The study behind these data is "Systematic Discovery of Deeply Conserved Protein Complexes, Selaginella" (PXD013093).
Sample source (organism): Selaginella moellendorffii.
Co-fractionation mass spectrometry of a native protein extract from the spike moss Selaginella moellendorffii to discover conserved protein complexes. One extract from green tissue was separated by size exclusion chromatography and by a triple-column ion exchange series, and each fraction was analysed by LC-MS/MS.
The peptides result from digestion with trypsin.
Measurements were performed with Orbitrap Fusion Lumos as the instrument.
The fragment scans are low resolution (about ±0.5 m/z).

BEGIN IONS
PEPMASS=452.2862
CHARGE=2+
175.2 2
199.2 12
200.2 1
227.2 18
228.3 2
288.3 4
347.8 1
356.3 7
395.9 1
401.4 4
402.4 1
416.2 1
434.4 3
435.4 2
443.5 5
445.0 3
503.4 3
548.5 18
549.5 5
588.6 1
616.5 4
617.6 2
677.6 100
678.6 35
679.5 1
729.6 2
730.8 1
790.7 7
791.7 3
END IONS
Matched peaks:
ion	m/z
y1 +R	175.2
y2 +L	288.3
y3 +L	401.4
y4 +F	548.5
y5 +E	677.6
y6 +L	790.7
b2 +IL	227.2
b3 +E	356.3
b4 +F	503.4
b5 +L	616.5
b6 +L	729.6
a2	199.2
parent-H2O²⁺	443.5
y3 isotope	402.4
y4 isotope	549.5
b5 isotope	617.6
y5 isotope	678.6
b6 isotope	730.8
y6 isotope	791.7
Best hit: ILEFLLR [highly likely]; LLEFLLR [less likely]
The sequence fits with Ile and with Leu.
Mods: none
Precursor error: -1.2 ppm
Bonds covered: 6 of 6
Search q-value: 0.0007